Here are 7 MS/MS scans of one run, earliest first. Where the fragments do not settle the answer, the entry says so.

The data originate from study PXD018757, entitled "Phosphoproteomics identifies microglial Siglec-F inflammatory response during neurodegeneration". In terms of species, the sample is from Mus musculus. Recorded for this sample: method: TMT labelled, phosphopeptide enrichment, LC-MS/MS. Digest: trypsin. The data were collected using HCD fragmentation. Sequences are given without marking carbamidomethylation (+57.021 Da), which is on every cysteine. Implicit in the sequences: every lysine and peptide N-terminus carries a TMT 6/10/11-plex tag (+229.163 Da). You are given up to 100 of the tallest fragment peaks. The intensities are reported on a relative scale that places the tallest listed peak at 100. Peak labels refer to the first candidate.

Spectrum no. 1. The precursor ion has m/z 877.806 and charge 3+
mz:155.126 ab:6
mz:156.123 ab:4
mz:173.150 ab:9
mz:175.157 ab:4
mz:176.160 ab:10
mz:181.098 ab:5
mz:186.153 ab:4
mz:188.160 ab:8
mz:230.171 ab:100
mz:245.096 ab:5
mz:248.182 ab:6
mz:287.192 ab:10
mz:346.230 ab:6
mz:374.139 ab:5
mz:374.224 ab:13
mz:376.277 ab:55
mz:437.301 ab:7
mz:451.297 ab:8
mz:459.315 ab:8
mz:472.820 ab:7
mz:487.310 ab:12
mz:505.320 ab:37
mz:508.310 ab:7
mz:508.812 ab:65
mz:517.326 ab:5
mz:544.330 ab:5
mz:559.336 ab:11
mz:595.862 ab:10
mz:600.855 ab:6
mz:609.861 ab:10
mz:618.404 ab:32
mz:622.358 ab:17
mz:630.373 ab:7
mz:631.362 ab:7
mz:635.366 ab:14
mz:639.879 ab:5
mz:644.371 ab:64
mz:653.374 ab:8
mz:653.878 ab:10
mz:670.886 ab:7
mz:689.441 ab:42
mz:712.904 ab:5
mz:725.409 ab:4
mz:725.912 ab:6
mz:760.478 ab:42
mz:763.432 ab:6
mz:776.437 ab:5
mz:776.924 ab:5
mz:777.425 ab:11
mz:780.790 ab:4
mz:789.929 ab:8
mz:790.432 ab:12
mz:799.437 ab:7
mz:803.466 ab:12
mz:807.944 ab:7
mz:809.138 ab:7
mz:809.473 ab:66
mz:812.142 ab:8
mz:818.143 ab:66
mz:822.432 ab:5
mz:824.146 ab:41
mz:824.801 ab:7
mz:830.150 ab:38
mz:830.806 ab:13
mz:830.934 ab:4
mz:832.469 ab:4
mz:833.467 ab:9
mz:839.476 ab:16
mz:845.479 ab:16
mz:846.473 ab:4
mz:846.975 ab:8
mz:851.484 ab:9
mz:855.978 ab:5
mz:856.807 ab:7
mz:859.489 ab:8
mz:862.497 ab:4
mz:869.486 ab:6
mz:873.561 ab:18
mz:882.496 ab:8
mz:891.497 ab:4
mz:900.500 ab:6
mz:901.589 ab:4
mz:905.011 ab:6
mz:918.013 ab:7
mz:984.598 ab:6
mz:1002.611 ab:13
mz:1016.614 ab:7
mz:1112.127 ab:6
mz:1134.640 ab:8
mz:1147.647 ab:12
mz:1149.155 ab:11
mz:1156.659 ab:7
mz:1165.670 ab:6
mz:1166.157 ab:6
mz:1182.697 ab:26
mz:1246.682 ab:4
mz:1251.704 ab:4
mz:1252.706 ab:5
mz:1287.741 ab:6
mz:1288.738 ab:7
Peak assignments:
376.277  y1 +K
505.320  y2 +E
618.404  y3 +L
689.441  y4 +A
760.478  y5 +A
873.561  y6 +L
1002.611  y7 +E
287.192  b1 +G
374.224  b2 +S
487.310  b3 +L
544.330  b4 +G
901.589  b5 +K
451.297  b5(2+)
1016.614  b6 +D
508.812  b6(2+)
559.336  b7(2+) +T
609.861  b8(2+) +T
984.598  y7-H2O
1182.697  y9-CH4SO
600.855  b8-H2O(2+)
1287.741  b9-H3PO4
644.371  b9-H3PO4(2+)
830.934  b12-H3PO4(2+)
346.230  a2
459.315  a3
374.139  int PM(ox)E
631.362  int GKDT
230.171  tag ion
1288.738  b9-H3PO4+i
Interpretation: GSLGKDTTS(ph)PM(ox)ELAALEK, moderate; alternatively GSLGKDTT(ph)SPM(ox)ELAALEK, very low
The fragments leave the site open.

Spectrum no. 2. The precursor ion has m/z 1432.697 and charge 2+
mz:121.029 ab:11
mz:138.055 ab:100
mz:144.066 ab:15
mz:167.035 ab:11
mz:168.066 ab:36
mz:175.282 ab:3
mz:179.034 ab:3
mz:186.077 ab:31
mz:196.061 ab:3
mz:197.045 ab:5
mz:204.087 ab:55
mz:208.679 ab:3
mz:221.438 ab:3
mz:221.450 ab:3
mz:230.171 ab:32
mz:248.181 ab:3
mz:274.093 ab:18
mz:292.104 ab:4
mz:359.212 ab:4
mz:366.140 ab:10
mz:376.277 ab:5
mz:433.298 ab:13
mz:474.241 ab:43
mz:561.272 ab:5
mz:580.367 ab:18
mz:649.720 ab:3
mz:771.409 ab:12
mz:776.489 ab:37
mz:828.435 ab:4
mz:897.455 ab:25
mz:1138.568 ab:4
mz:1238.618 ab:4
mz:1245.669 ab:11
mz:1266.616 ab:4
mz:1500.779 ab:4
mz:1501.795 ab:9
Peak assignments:
376.277  y1 +K
433.298  y2 +G
580.367  y3 +F
776.489  y5 +PV
1245.669  y9
359.212  b1 +E
474.241  b2 +D
561.272  b3 +S
771.409  b5 +PL
828.435  b6 +G
897.455  b7-H3PO4
1138.568  b10-H3PO4
1266.616  b11-H3PO4
230.171  tag ion
Interpretation: EDSPLGS(ph)PGSQPGTPDEQPVFGK, high; alternatively EDSPLGSPGS(ph)QPGTPDEQPVFGK, very low
The fragments leave the site open.

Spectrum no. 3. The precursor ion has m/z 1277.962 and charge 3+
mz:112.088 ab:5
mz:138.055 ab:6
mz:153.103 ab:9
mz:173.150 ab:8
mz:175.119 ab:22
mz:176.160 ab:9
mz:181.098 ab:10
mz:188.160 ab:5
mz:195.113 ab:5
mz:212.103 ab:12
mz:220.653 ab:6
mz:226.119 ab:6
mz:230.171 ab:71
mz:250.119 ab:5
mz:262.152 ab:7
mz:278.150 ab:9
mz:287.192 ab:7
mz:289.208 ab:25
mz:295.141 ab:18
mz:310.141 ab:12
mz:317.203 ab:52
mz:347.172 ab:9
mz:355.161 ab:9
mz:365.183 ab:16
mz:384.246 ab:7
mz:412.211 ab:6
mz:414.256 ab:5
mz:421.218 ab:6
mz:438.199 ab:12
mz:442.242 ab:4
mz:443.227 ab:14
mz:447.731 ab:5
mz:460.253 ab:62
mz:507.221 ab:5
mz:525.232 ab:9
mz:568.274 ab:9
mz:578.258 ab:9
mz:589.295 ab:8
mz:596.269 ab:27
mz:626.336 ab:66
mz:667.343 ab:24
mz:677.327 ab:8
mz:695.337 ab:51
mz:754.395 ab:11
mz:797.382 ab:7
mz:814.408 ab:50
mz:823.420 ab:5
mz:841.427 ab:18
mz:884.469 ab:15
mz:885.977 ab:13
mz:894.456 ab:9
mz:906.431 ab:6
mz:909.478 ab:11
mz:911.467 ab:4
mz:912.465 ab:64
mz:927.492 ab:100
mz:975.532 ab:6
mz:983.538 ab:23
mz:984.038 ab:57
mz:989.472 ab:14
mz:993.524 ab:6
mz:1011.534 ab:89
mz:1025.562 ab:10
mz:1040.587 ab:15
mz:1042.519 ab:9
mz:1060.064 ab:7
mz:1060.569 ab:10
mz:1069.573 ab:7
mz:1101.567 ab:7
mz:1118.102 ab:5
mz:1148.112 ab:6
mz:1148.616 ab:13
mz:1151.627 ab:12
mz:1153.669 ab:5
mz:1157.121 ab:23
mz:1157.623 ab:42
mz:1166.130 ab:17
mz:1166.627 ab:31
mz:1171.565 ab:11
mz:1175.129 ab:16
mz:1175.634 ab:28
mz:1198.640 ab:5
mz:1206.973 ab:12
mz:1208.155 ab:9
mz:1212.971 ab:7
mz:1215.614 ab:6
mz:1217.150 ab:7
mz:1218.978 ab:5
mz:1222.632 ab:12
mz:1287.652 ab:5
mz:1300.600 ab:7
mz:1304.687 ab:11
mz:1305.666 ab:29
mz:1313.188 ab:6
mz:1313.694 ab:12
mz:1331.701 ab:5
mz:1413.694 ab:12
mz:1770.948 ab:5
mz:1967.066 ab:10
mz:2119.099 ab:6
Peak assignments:
175.119  y1 +R
262.152  y2 +S
460.253  y4 +PT
589.295  y5 +E
814.408  y7 +PQ
927.492  y8 +L
1042.519  y9 +D
1171.565  y10 +E
1300.600  y11 +E
1413.694  y12 +L
1770.948  y13 +K
885.977  y13(2+)
1967.066  y15 +PV
984.038  y15(2+)
317.203  b1 +S
414.256  b2 +P
626.336  b4 +PD
754.395  b5 +Q
841.427  b6 +S
912.465  b7 +A
1011.534  b8 +V
1222.632  b10 +PN
442.242  y4-H2O
443.227  y4-NH3
797.382  y7-NH3
909.478  y8-H2O
975.532  y15-NH3(2+)
1025.562  y16-H3PO4(2+)
1166.130  y19-H3PO4(2+)
823.420  b6-H2O
894.456  b7-H2O
993.524  b8-H2O
1305.666  b11-H3PO4
289.208  a1
884.469  a7
983.538  a8
195.113  int PP
212.103  int PN
226.119  int PQ
310.141  int PPD
355.161  int PQE
438.199  int PPDQ
525.232  int PPDQS
596.269  int PPDQSA
112.088  Imm-R-NH3
230.171  tag ion
1166.627  y19-H3PO4(2+)+i
Interpretation: SPPDQSAVPNT(ph)PPST(ph)PVKLEEDLPQEPTSR, high; alternatively SPPDQSAVPNT(ph)PPS(ph)TPVKLEEDLPQEPTSR, very low
The fragments leave the site open.

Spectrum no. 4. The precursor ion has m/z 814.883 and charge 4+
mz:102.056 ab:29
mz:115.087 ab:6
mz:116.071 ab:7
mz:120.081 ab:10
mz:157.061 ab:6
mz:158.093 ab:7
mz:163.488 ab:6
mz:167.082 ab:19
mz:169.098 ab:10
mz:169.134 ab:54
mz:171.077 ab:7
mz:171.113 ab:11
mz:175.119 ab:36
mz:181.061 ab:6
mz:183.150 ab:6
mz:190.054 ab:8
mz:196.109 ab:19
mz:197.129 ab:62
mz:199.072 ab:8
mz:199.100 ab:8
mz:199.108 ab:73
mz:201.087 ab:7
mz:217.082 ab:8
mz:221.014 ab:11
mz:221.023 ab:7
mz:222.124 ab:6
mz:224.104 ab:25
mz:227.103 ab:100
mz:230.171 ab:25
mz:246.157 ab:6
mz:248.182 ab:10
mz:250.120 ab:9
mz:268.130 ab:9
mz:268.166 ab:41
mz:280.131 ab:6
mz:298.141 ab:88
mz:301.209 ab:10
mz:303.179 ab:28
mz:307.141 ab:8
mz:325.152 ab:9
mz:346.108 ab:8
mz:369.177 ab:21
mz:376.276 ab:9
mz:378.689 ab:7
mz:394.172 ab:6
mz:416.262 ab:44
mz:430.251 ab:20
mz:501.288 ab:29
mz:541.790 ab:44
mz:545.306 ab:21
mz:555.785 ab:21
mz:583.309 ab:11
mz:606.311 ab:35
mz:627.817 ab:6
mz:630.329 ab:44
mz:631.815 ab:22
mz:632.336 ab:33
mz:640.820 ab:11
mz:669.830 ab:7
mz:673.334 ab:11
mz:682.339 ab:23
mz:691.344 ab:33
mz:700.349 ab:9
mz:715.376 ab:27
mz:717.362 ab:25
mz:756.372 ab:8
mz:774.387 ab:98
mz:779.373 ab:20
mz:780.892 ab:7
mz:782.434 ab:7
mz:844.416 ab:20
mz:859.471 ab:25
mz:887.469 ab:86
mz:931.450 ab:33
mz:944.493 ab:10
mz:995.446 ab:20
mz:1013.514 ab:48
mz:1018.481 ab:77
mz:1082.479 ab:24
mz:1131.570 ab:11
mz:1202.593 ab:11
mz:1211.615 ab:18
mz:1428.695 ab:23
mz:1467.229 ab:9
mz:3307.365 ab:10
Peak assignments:
175.119  y1 +R
246.157  y2 +A
303.179  y3 +G
416.262  y4 +L
545.306  y5 +E
632.336  y6 +S
779.373  y7 +M(ox)
995.446  y9 +SE
1082.479  y10 +S
301.209  b1 +A
430.251  b2 +E
501.288  b3 +A
630.329  b4 +E
717.362  b5 +S
774.387  b6 +G
887.469  b7 +L
944.493  b8 +G
158.093  y1-NH3
715.376  y7-CH4SO
844.416  y8-CH4SO
931.450  y9-CH4SO
1018.481  y10-CH4SO
1131.570  y11-CH4SO
1428.695  y14-CH4SO
756.372  b6-H2O
1013.514  b9-H3PO4
1211.615  b11-H3PO4
859.471  a7
268.166  int PVA
280.131  int APE-H2O
298.141  int APE
369.177  int APEA
583.309  int PTSTPV
102.056  Imm-E
230.171  tag ion
Interpretation: AEAESGLGS(ph)PTSTPVAPEALSSEM(ox)SELGAR, very high

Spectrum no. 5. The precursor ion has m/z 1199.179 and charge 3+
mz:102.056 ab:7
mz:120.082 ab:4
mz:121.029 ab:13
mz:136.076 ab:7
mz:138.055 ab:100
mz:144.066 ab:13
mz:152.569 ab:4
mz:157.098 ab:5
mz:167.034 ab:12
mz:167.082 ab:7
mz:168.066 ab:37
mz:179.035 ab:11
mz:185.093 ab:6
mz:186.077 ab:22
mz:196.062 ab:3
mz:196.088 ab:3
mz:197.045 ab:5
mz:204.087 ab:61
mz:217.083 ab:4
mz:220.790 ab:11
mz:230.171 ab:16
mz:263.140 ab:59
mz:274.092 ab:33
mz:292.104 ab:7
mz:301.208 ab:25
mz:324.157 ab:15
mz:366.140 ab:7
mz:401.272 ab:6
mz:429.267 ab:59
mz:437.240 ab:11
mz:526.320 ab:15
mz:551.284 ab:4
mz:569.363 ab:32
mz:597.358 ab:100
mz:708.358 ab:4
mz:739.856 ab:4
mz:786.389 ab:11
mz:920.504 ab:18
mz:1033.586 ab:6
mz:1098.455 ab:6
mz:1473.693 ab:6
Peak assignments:
263.140  y2 +PF
301.208  b1 +A
429.267  b2 +Q
526.320  b3 +P
597.358  b4 +A
920.504  b7 +PPE
1033.586  b8 +L
786.389  y7-H3PO4
1473.693  y14-H3PO4
401.272  a2
569.363  a4
157.098  int PS-CO
167.082  int PS-H2O
185.093  int PS
217.083  int SE
324.157  int PPE
437.240  int PPEL
551.284  int PPELN
102.056  Imm-E
120.082  Imm-F
136.076  Imm-Y
230.171  tag ion
Interpretation: AQPAPPELNSESEDYS(ph)PSSSETVRS(ph)PNSPF, very low; alternatively AQPAPPELNSESEDYS(ph)PSSSETVRSPNS(ph)PF, very low; alternatively AQPAPPELNS(ph)ESEDYSPSSSETVRS(ph)PNSPF, very low; alternatively AQPAPPELNS(ph)ESEDYSPSSSETVRSPNS(ph)PF, very low
The fragments leave the site open.

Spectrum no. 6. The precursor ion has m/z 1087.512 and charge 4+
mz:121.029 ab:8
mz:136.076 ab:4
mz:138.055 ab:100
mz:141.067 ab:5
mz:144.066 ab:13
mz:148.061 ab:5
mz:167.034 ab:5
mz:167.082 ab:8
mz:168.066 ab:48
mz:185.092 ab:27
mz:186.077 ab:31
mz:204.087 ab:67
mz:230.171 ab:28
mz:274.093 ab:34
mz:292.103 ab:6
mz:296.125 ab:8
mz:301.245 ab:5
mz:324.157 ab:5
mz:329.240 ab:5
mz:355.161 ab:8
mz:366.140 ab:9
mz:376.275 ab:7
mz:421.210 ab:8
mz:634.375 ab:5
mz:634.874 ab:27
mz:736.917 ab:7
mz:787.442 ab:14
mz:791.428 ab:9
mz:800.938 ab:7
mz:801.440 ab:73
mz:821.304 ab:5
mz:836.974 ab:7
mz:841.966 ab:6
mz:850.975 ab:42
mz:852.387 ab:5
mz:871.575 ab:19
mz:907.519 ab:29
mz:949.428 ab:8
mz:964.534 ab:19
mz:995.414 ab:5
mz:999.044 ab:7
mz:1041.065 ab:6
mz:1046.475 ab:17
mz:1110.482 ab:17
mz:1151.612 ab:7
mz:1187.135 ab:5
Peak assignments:
329.240  b1 +V
871.575  b5
634.874  b10(2+)
736.917  b12(2+) +FG
801.440  b13(2+) +E
850.975  b14(2+) +V
907.519  b15(2+) +L
964.534  b16(2+) +N
185.092  y2-H3PO4
1110.482  y10-H3PO4
841.966  b14-H2O(2+)
999.044  b17-H2O(2+)
301.245  a1
324.157  int EPP
355.161  int PEQ
421.210  int EPPP
230.171  tag ion
Interpretation: VGGAKPAGGDFGEVLNSTANATSTM(ox)TTEPPPEQM(ox)TES(ph)P, low; alternatively VGGAKPAGGDFGEVLNS(ph)TANATSTM(ox)TTEPPPEQM(ox)TESP, very low; alternatively VGGAKPAGGDFGEVLNSTANATSTM(ox)TTEPPPEQM(ox)T(ph)ESP, very low; alternatively VGGAKPAGGDFGEVLNSTANATS(ph)TM(ox)TTEPPPEQM(ox)TESP, very low
The fragments leave the site open.

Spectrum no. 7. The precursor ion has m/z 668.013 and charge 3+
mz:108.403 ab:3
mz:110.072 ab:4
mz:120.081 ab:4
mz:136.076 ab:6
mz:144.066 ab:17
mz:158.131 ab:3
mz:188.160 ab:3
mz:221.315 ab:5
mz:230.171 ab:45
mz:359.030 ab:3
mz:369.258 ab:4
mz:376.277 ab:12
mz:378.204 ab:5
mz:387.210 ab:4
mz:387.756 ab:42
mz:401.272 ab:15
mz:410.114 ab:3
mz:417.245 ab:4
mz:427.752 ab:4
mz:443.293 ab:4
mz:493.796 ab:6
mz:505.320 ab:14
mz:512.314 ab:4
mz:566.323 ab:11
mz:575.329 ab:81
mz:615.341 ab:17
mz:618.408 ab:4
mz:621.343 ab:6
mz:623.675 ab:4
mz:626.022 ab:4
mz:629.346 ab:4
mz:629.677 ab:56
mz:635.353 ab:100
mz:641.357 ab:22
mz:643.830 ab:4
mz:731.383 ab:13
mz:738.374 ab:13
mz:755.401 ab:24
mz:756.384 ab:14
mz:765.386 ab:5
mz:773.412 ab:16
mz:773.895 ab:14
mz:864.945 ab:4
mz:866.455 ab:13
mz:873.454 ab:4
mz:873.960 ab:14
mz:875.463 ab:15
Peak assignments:
376.277  y1 +K
505.320  y2 +E
618.408  y3 +L
387.756  y4(2+) +R
493.796  y6(2+) +PD
575.329  y7(2+) +Y
443.293  b2 +GR
566.323  y7-H2O(2+)
731.383  y10-H3PO4(2+)
512.314  b3-H3PO4
755.401  b5-H3PO4
378.204  b5-H3PO4(2+)
643.830  b9-H3PO4(2+)
635.353  p-H3PO4(3+)
136.076  Imm-Y
230.171  tag ion
Interpretation: GRS(ph)QDYPDRLEK, high; alternatively GRSQDY(ph)PDRLEK, very low
The fragments leave the site open.